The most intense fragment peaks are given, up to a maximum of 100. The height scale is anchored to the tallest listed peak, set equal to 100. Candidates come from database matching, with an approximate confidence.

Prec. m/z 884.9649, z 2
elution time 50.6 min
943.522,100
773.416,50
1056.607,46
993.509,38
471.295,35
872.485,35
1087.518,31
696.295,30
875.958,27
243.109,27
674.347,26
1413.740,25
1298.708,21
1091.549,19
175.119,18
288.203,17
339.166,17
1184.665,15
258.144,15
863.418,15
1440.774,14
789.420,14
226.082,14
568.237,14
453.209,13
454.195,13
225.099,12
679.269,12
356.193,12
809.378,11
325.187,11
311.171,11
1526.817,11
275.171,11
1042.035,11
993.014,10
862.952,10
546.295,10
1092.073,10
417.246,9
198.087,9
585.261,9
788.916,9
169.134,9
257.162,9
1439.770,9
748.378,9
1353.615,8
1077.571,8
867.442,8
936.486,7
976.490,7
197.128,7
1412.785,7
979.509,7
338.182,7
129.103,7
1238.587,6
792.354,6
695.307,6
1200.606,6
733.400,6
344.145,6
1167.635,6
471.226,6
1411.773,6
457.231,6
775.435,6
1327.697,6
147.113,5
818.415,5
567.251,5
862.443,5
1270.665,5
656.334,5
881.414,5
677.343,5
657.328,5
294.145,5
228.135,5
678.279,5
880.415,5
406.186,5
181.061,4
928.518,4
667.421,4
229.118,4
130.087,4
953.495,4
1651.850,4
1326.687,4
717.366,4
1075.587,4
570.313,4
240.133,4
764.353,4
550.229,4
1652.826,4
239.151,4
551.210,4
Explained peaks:
943.522 y_8
773.416 y_6
1056.607 y_9
872.485 y_7
696.295 b_6-NH3
875.958 precursor-H2O++
243.109 b_2
674.347 y_5
1413.740 y_12
1298.708 y_11
175.119 y_1
288.203 y_2
339.166 b_3-NH3
1184.665 y_10
226.082 b_2-NH3
568.237 b_5-NH3
453.209 b_4-H2O
454.195 b_4-NH3
225.099 b_2-H2O
356.193 b_3
809.378 b_7-NH3
1526.817 y_13
417.246 y_3
585.261 b_5
1077.571 b_10-H2O
338.182 b_3-H2O
695.307 b_6-H2O
1167.635 y_10-NH3
567.251 b_5-H2O
656.334 y_5-H2O
881.414 b_8-NH3 M+1
657.328 y_5-NH3
228.135 int NL
880.415 b_8-NH3
229.118 int LD
Putative peptide: QNLDNQIAVVQEEIR (high)
PTMs: none
Molecular formula: C74H125N23O27
Precursor error: +2.1 ppm
Explained intensity: 53%
Bonds covered: 12 of 14
Source protein: Zinc protease (FRAAL6042, Q0RD08)
Organism: Frankia alni
Precursor neutral mass: 1767.915 Da
Residues whose order the peaks leave open: Q1-N2, Q11-E12
Looks chimeric with: STTGADFDLDASAIAC[+57.0215]R [z=2] - y_3 406.186, y_6 677.343, y_7 748.378, y_9 976.490, y_11 1238.587, y_12 1353.615

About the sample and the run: Sample from Frankia alni ACN14a. Sample details: strain: ACN14a. Protease for the digest: trypsin. Acquisition instrument: Q Exactive.